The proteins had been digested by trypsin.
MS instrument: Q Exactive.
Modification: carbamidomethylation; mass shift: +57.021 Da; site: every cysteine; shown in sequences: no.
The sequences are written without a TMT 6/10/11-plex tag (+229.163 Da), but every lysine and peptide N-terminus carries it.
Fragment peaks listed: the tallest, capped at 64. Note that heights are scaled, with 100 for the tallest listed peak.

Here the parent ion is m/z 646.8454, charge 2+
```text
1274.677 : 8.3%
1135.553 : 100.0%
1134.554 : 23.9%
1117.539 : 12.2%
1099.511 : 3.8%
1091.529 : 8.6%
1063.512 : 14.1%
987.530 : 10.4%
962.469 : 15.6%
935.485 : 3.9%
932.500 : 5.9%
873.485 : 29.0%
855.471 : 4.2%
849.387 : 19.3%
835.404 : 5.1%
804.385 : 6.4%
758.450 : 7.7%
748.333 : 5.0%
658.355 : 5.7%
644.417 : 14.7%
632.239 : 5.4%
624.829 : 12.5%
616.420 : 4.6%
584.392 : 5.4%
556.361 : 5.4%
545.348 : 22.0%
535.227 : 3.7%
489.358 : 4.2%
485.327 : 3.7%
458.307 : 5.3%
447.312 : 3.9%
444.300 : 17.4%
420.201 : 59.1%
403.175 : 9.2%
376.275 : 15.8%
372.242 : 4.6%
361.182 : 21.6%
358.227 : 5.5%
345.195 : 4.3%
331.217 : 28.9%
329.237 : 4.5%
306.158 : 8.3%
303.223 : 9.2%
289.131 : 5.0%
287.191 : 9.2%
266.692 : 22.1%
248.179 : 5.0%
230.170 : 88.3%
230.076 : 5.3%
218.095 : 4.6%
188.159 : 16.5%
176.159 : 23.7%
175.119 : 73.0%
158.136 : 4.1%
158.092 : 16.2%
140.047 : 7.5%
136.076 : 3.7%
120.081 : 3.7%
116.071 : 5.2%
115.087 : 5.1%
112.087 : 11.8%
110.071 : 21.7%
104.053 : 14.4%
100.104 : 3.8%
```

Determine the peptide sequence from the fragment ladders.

At charge 2+, a precursor m/z of 646.8454 gives a neutral mass of 1291.676 Da.

Stepping through the y ions from the C-terminus, beginning from water plus a proton (19.018):
y1 175.119: +156.101 = R
y2 306.158: +131.039 = M
y3 420.201: +114.043 = N
y4 535.227: +115.026 = D
y6 748.333: +213.106 = tentatively G + R, or N + V, order unknown
y7 849.387: +101.054 = T
y8 962.469: +113.082 = L/I
Gap between the last y ion and the whole peptide (MH+): 330.21 = T with the terminal +229.16

b ions in order from the N-terminus, measured from a proton (1.007):
b1 331.217: +330.210 = T with the terminal +229.16
b2 444.300: +113.083 = L/I
b3 545.348: +101.048 = T
b4 644.417: +99.069 = V
b6 873.485: +229.068 = tentatively D + N, order unknown
b7 987.530: +114.045 = N
MH+ - H2O - last b ion: 287.14 = tentatively M + R, or T + W, order unknown

Given the precursor mass, the b ion at 644.417 and the y ion at 535.227 break bonds that are 114.05 apart: N

This spectrum was matched to TITVNDNMR, which has a computed mass of 1291.676 Da. The mass differences alone cannot distinguish L from I.

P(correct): 99%
Fragment ions: 230.170 intact tag | 175.119 y1+ | 420.201 y3+ | 873.485 b6+ | 331.217 b1+ | 545.348 b3+ | 849.387 y7+ | 444.300 b2+ | 158.092 y1-NH3+ | 962.469 y8+ | 644.417 b4+ | 104.053 M immonium | 112.087 R-NH3 immonium | 987.530 b7+ | 303.223 a1+ | 403.175 y3-NH3+ | 306.158 y2+ | 632.239 y5-NH3+ | 230.076 ND internal | 289.131 y2-NH3+ | 748.333 y6+ | 616.420 a4+ | 855.471 b6-H2O+ | 535.227 y4+